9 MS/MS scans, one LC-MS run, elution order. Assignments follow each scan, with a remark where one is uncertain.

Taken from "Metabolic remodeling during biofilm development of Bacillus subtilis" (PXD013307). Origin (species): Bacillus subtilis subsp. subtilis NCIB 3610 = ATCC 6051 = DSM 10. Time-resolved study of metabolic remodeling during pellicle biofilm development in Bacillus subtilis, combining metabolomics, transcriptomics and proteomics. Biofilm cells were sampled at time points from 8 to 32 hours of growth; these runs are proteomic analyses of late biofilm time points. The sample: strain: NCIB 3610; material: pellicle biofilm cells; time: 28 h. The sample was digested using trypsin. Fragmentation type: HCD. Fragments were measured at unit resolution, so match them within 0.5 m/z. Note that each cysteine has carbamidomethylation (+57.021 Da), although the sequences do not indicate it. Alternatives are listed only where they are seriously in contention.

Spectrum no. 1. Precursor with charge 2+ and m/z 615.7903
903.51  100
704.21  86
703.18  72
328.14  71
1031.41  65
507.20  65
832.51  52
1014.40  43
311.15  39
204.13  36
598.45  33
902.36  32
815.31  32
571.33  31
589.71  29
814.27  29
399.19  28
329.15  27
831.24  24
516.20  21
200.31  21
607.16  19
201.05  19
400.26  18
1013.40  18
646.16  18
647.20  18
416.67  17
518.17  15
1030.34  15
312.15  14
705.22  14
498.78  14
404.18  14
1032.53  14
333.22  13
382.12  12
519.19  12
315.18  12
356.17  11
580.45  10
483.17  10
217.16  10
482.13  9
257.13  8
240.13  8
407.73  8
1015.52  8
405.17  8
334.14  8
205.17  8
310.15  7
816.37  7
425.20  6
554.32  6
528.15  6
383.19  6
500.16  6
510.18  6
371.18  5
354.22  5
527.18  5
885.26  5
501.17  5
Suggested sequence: AQQAQ[+0.9840]GGANAEGK - 0.65; AQQAQGGAN[+0.9840]AEGK - 0.20
Same sequence; the site is what is uncertain.
From protein: Chaperone protein DnaK (dnaK, P17820) | Observed mass: 1229.566 Da
Assignments (first sequence): y(2) +GK 204.13, y(3) +E 333.22, y(4) +A 404.18, y(5) +N 518.17, y(7) +GA 646.16, y(8) +G 703.18, y(9) +Q[+0.9840] 832.51, y(9)++ 416.67, y(10) +A 903.51, y(11) +Q 1031.41, y(11)++ 516.20, y(12)++ +Q 580.45, b(2) +AQ 200.31, b(3) +Q 328.14, b(4) +A 399.19, b(5) +Q[+0.9840] 528.15, y(10)-H2O 885.26, y(11)-H2O 1013.40, b(3)-H2O 310.15, b(3)-NH3 311.15, b(4)-NH3 382.12, b(5)-H2O 510.18, a(4) 371.18, y(11) M+1 1032.53

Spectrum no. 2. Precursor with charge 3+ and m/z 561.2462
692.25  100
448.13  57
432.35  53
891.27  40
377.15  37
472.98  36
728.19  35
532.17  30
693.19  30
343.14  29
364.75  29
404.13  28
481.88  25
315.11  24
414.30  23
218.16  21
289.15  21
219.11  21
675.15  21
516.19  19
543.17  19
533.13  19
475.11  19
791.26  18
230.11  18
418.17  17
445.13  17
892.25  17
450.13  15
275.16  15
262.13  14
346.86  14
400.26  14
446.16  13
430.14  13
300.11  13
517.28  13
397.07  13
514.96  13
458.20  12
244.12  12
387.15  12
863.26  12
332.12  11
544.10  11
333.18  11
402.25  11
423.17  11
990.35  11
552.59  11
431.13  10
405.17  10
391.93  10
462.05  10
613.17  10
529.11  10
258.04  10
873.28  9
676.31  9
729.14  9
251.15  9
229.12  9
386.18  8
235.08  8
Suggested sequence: GATT[-18.0106]HYDYVCNEAAK - 0.30; GATTHYD[-18.0106]YVCNEAAK - 0.30; GAT[-18.0106]THYDYVCNEAAK - 0.20
Same sequence; the site is what is uncertain.
Observed mass: 1680.717 Da
Assignments (first sequence): y(2) +AK 218.16, y(3) +A 289.15, y(4) +E 418.17, y(5) +N 532.17, y(6) +C 692.25, y(7) +V 791.26, b(3) +GAT 230.11, b(5) +T[-18.0106]H 450.13, b(6) +Y 613.17, b(7) +D 728.19, b(7)++ 364.75, b(8) +Y 891.27, b(9) +V 990.35, b(8)-H2O 873.28, y(6) M+1 693.19, b(7) M+1 729.14, b(8) M+1 892.25

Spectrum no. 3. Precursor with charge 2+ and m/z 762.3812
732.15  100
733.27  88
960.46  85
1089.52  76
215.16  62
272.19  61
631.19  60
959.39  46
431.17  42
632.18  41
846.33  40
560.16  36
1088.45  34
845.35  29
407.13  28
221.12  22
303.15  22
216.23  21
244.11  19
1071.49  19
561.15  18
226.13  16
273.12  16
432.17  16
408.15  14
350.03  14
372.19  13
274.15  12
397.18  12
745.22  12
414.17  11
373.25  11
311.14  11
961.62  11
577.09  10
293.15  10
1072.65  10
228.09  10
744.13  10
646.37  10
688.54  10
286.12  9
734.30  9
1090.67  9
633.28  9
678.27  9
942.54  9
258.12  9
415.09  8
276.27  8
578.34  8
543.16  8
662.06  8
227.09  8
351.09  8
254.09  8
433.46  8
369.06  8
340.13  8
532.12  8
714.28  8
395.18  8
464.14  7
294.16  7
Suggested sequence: TIGYENLTAEQQR at M+1 - 0.99
Mods: none | Theoretical neutral mass: 1521.7423 Da | Backbone bonds with an ion: 10 of 12 | From protein: Toxin YeeF (yeeF, O31506) | Observed mass: 1522.748 Da (M+1 peak)
Assignments: y(2) +QR 303.15, y(3) +Q 431.17, y(4) +E 560.16, y(5) +A 631.19, y(6) +T 732.15, y(7) +L 845.35, y(8) +N 959.39, y(9) +E 1088.45, b(2) +TI 215.16, b(3) +G 272.19, b(6) +YEN 678.27, y(4)-NH3 543.16, y(6)-H2O 714.28, b(3)-H2O 254.09, a(3) 244.11, a(4) 407.13, y(3)-NH3 or y(7)-H2O++ 414.17, y(3) M+1 432.17

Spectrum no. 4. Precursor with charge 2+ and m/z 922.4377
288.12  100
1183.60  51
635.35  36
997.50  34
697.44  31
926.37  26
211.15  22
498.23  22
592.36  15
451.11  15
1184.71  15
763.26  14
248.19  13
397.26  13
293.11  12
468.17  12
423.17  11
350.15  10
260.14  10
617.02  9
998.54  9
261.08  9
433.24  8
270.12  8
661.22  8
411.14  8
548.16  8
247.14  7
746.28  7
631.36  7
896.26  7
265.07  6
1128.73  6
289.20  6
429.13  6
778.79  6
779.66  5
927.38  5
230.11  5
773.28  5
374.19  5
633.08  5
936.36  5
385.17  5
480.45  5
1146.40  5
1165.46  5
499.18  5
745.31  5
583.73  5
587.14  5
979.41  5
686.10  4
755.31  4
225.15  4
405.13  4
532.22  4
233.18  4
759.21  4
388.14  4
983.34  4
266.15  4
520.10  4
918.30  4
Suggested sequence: TGEYPIWAYQHSYTK - 0.99
Mods: none | Theoretical neutral mass: 1842.8577 Da | Precursor error: +1.7 ppm | Backbone bonds with an ion: 11 of 14 | From protein: Phosphate-binding protein PstS (pstS, P46338) | Observed mass: 1842.861 Da | Peptide ends: one end was not made by the enzyme
Assignments: y(2) +TK 248.19, y(3) +Y 411.14, y(4) +S 498.23, y(5) +H 635.35, y(6) +Q 763.26, y(7) +Y 926.37, y(8) +A 997.50, y(9) +W 1183.60, y(9)++ 592.36, y(11)++ +PI 697.44, b(3) +TGE 288.12, b(4) +Y 451.11, b(5) +P 548.16, b(6) +I 661.22, b(8) +WA 918.30, y(2)-H2O 230.11, y(6)-H2O 745.31, y(6)-NH3 746.28, y(8)-H2O 979.41, y(9)-H2O 1165.46, b(3)-H2O 270.12, b(4)-H2O 433.24, a(3) 260.14, a(4) 423.17, y(4) M+1 499.18, y(7) M+1 927.38, y(8) M+1 998.54, y(9) M+1 1184.71

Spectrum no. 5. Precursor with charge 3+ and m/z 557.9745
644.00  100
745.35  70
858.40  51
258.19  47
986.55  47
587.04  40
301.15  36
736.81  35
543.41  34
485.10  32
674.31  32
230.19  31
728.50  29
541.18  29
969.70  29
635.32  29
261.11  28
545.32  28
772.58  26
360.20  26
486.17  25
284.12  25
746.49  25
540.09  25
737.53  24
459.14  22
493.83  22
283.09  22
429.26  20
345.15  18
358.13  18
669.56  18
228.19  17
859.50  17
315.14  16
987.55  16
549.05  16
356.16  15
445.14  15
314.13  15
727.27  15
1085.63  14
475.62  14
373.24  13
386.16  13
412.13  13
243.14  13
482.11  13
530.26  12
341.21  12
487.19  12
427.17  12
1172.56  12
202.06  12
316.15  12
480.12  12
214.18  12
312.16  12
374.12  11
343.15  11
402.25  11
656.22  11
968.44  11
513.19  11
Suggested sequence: GAAWNSVQIAESLK[+70.0419]K - 0.45; GAAWNSVQIAESLKK[+70.0419] - 0.15
Same sequence; the site is what is uncertain.
Observed mass: 1670.902 Da
Assignments (first sequence): y(2) +K[+70.0419]K 345.15, y(4) +SL 545.32, y(5) +E 674.31, y(6) +A 745.35, y(6)++ 373.24, y(7) +I 858.40, y(8) +Q 986.55, y(8)++ 493.83, y(9) +V 1085.63, y(9)++ 543.41, y(10) +S 1172.56, y(11)++ +N 644.00, y(12)++ +W 736.81, y(13)++ +A 772.58, b(4) 386.16, b(5)-H2O 482.11, a(4) 358.13, y(10)++ or b(6) 587.04, y(6) M+1 746.49, y(7) M+1 859.50, y(8) M+1 987.55

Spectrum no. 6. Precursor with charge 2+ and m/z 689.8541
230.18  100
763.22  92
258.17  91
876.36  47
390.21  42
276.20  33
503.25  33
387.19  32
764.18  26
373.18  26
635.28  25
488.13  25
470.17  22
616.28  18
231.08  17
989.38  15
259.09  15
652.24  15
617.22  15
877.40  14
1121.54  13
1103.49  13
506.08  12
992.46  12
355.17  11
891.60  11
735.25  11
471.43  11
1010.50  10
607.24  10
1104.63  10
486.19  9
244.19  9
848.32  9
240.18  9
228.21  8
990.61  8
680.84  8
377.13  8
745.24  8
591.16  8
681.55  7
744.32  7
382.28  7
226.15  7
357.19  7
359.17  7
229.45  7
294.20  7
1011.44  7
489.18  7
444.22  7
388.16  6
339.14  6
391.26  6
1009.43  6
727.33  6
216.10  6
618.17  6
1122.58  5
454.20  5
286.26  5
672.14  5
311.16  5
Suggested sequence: QFE[-18.0106]TFQILNEK - 0.30; QFET[-18.0106]FQILNEK - 0.10
Same sequence; the site is what is uncertain.
Observed mass: 1377.694 Da
Assignments (first sequence): y(3) +NEK 390.21, y(4) +L 503.25, y(5) +I 616.28, y(6) +Q 744.32, y(8) +TF 992.46, b(3) +QFE[-18.0106] 387.19, b(4) +T 488.13, b(5) +F 635.28, b(6) +Q 763.22, b(7) +I 876.36, b(8) +L 989.38, y(4)-NH3 486.19, y(6)-NH3 727.33, b(4)-H2O 470.17, b(6)-H2O 745.24, a(3) 359.17, a(5) 607.24, a(6) 735.25, a(7) 848.32, b(2)-H2O or y(2)-H2O 258.17, y(2) or b(2) 276.20, y(3)-NH3 or y(6)++ 373.18, y(9) or b(9) 1103.49, precursor-H2O++ 680.84, b(3) M+1 388.16, y(3) M+1 391.26, b(4) M+1 489.18, b(6) M+1 764.18, b(7) M+1 877.40

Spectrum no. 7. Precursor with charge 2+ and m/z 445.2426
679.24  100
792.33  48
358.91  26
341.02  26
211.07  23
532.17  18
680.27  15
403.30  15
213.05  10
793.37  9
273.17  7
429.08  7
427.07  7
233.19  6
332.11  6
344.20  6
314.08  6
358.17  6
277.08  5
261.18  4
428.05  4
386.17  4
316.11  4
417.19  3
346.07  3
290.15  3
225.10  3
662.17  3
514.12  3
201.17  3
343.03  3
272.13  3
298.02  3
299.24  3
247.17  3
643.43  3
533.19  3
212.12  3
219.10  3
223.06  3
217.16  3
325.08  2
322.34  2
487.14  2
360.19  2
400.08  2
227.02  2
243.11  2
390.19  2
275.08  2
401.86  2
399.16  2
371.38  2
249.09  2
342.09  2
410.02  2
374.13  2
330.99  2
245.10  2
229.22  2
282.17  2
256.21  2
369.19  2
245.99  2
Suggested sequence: PLFELDR - 0.99
Mods: none | Theoretical neutral mass: 888.4705 Da | Precursor error: +0.1 ppm | Backbone bonds with an ion: 5 of 6 | From protein: Uncharacterized protein YabN (yabN, P37556) | Observed mass: 888.471 Da | Peptide ends: one end was not made by the enzyme
Assignments: y(2) +DR 290.15, y(3) +L 403.30, y(4) +E 532.17, y(5) +F 679.24, y(6) +L 792.33, b(2) +PL 211.07, b(3) +F 358.17, b(4) +E 487.14, y(3)-NH3 386.17, y(4) M+1 533.19, y(5) M+1 680.27, y(6) M+1 793.37

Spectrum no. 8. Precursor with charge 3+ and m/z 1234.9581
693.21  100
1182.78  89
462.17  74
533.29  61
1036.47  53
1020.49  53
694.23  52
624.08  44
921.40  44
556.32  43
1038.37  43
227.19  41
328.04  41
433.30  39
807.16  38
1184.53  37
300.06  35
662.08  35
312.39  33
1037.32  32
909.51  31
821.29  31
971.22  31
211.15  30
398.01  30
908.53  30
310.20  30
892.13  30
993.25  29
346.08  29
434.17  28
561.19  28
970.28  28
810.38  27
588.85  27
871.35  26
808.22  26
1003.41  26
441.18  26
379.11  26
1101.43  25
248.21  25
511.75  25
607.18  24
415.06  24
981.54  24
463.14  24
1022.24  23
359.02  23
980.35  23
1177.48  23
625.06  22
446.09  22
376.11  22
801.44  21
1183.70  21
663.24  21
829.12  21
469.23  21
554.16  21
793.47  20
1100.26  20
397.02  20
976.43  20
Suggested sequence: KIVFSSSATVYGVPETSPITEDFPLGATN[+0.9840]PYGQTK - 0.40; KIVFSSSATVYGVPETSPITEDFPLGATNPYGQTK at M+1 - 0.30
The 1 Da shift has two readings: isotope or deamidation.
Observed mass: 3701.852 Da
Assignments (first sequence): y(2) +TK 248.21, y(3) +Q 376.11, y(4) +G 433.30, y(6) +PY 693.21, y(8) +TN[+0.9840] 909.51, y(9) +A 980.35, y(22)++ 1182.78, b(9) 921.40, b(10) +V 1020.49, y(3)-NH3 359.02, y(4)-H2O 415.06, b(10)-NH3 1003.41, y(6) M+1 694.23

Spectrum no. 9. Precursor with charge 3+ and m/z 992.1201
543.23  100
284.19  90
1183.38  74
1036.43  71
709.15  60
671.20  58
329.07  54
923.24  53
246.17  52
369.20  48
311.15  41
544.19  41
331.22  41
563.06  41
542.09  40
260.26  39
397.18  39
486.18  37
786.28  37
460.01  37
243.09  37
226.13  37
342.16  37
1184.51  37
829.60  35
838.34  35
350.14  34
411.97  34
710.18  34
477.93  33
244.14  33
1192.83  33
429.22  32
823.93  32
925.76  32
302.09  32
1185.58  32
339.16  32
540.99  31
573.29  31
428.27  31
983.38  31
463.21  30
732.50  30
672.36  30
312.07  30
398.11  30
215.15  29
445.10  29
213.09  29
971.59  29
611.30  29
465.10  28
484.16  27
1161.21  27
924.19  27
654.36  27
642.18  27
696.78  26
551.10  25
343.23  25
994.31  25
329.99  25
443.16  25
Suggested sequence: LSEM[+15.9949]N[-17.0265]PDHIFVQFSDDENADKPDALK - 0.55
Observed mass: 2973.338 Da
Assignments: y(2) +LK 260.26, y(3) +A 331.22, y(5) +PD 543.23, y(9) 971.59, y(10)++ +E 551.10, y(13)++ +SDD 709.15, b(8) 923.24, b(9) +I 1036.43, b(10) +F 1183.38, b(11)++ +V 642.18, y(6)-NH3 654.36, a(3) 302.09, b(6) or y(6) 671.20, y(7) or b(7) 786.28, y(5) M+1 544.19, b(8) M+1 924.19, b(10) M+1 1184.51